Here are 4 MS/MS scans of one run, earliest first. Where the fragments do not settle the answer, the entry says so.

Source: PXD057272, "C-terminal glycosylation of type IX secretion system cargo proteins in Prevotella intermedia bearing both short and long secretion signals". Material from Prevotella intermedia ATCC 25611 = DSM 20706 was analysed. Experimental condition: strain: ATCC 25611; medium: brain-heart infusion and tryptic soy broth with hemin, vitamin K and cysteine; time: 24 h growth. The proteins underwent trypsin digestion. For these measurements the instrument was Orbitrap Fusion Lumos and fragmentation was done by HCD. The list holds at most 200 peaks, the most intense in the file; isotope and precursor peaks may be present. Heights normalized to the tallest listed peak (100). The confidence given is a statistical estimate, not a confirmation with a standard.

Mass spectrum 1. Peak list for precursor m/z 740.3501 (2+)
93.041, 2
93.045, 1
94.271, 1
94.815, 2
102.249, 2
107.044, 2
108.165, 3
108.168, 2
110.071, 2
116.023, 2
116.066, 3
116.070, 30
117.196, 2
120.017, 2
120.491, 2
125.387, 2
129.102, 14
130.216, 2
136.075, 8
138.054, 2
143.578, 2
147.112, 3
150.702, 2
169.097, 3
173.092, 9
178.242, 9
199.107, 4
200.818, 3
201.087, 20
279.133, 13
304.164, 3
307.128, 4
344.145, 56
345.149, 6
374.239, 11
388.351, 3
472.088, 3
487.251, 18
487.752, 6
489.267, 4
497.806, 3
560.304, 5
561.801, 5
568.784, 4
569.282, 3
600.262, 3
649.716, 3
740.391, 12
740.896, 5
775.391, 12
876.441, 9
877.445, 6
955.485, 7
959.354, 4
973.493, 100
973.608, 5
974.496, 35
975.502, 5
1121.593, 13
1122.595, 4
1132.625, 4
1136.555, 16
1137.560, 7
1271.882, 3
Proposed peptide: unknown

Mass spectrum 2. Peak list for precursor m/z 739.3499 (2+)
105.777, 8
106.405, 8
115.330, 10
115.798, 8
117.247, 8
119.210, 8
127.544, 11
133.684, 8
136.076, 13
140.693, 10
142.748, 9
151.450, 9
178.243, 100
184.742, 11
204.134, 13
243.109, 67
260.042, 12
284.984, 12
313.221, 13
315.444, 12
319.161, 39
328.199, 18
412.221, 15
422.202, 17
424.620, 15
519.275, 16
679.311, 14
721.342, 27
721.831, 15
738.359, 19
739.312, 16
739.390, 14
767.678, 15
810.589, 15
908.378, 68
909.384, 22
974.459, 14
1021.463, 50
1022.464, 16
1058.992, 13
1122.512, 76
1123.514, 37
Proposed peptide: GANLTIDNC(+57.02)TVN(+0.98)GK
Reliability: almost certain, 99%
Calculated monoisotopic mass: 1476.6879 Da | Precursor error: -1.8 ppm
Assigned peaks:
204.134 y2
243.109 b3
319.161 y3
519.275 y5
679.311 y6
908.378 y8
909.384 y8 iso1
1021.463 y9
1022.464 y9 iso1
1122.512 y10
1123.514 y10 iso1

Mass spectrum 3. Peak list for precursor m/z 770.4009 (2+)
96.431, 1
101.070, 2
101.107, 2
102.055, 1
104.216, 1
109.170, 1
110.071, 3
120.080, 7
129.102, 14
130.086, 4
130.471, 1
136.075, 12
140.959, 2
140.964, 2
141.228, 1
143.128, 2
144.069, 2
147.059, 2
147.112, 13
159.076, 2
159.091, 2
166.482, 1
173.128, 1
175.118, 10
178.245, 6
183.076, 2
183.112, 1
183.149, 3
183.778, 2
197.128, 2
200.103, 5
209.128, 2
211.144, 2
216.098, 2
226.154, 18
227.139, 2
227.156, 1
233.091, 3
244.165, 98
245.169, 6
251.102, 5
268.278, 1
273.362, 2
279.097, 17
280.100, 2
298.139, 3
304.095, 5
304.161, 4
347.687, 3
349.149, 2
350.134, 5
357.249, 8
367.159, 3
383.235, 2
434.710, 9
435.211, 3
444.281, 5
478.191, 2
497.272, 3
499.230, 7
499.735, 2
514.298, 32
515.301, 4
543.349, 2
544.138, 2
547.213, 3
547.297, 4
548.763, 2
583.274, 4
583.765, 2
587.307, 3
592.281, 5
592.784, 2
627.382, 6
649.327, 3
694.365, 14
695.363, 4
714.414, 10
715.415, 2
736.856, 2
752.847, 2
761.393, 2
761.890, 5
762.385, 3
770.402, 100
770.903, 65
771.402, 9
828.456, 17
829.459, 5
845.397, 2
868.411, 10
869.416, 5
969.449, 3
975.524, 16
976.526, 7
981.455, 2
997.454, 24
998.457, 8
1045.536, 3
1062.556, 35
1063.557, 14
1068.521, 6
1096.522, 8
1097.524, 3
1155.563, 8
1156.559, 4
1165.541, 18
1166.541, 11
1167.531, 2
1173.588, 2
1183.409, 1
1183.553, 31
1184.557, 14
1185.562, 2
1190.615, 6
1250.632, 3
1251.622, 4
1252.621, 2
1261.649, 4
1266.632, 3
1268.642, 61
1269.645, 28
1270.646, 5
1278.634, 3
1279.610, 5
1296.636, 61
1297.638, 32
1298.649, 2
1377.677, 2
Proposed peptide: no peptide assigned

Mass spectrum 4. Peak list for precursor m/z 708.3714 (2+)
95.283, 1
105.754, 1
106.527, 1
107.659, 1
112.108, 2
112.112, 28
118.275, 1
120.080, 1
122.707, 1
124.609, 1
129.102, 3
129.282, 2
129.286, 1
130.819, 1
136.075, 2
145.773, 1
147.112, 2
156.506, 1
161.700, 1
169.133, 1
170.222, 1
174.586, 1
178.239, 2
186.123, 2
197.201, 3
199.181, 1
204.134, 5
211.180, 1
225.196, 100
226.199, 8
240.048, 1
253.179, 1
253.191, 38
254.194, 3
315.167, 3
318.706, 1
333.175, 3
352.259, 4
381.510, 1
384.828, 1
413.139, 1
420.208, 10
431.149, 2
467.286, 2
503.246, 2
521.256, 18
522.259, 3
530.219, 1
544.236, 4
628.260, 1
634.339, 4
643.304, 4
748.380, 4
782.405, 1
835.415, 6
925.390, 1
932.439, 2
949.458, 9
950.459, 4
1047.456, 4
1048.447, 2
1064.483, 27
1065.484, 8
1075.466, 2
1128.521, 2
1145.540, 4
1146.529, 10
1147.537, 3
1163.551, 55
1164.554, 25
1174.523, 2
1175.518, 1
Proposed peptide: (+26.02)-LIVDNSNITSEGK
Reliability: more likely than not, 65%
Assigned peaks:
112.112 a1
129.102 y1-H2O
147.112 y1
186.123 y2-H2O
204.134 y2
225.196 a2
226.199 a2 iso1
253.191 b2
254.194 b2 iso1
315.167 y3-H2O
333.175 y3
352.259 b3
420.208 y4
431.149 internal-DNSN
467.286 b4
503.246 y5-H2O
521.256 y5
522.259 y5 iso1
634.339 y6
748.380 y7
782.405 b7
835.415 y8
932.439 y9-NH3
949.458 y9
950.459 y9 iso1
1047.456 y10-NH3
1064.483 y10
1065.484 y10 iso1
1145.540 y11-H2O
1146.529 y11-NH3
1147.537 y11-NH3 iso1
1163.551 y11
1164.554 y11 iso1